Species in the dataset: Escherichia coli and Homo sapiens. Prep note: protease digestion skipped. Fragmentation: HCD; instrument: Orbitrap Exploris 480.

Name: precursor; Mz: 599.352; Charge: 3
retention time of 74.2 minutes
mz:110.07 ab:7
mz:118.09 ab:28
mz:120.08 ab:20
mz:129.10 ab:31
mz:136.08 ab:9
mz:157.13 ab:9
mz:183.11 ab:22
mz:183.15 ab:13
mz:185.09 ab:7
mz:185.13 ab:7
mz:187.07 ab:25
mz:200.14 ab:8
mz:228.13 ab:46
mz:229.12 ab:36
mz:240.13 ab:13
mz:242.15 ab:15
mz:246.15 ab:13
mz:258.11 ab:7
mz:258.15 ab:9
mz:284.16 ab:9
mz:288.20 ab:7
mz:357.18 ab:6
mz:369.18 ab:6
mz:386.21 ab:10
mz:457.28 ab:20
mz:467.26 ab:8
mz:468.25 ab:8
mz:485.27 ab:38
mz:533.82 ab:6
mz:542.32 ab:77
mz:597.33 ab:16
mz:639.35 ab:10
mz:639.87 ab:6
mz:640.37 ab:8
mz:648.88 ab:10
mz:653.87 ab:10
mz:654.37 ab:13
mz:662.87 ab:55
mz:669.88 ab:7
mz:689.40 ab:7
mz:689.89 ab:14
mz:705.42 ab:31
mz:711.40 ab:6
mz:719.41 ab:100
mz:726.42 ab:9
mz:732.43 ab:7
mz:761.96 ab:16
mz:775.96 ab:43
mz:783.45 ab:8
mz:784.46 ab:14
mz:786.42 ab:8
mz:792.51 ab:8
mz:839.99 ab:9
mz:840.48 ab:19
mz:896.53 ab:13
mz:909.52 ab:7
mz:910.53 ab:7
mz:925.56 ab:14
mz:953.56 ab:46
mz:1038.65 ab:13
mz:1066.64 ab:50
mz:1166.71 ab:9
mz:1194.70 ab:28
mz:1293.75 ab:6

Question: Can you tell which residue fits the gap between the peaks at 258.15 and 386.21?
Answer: The two peaks differ by 128.06; this matches glutamine (Q), residue mass 128.06.

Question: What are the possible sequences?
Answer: KEQVPGFTPRLAILQV (99%)

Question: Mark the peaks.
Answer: b13²⁺ 719.41 | b12²⁺ 662.87 | y2-H2O 228.13 | b14²⁺ 775.96 | b4 485.27 | y2-NH3 229.12 | y1 118.09 | a4 457.28 | immonium F 120.08 | b12-H2O²⁺ iso1 654.37 | y2 246.15 | b2-H2O 240.13 | b3 386.21 | b6 639.35 | b12-H2O²⁺ 653.87 | b15²⁺ 839.99 | b2 258.15 | b7 786.42 | b4-NH3 468.25 | b4-H2O 467.26 | b3-NH3²⁺ 185.09 | EQV internal 357.18 | b3-NH3 369.18

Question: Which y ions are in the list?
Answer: y1 and y2.

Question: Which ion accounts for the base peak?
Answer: mz=719.41; ion=b13²⁺; description=the first 13 residues (KEQVPGFTPRLAI), charge 2+

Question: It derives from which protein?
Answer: C-1-tetrahydrofolate synthase, cytoplasmic (MTHFD1, P11586, Homo sapiens), residues 28 to 43.

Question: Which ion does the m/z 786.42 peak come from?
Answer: The signal at m/z 786.42 is annotated b7: the first 7 residues (KEQVPGF), charge 1+.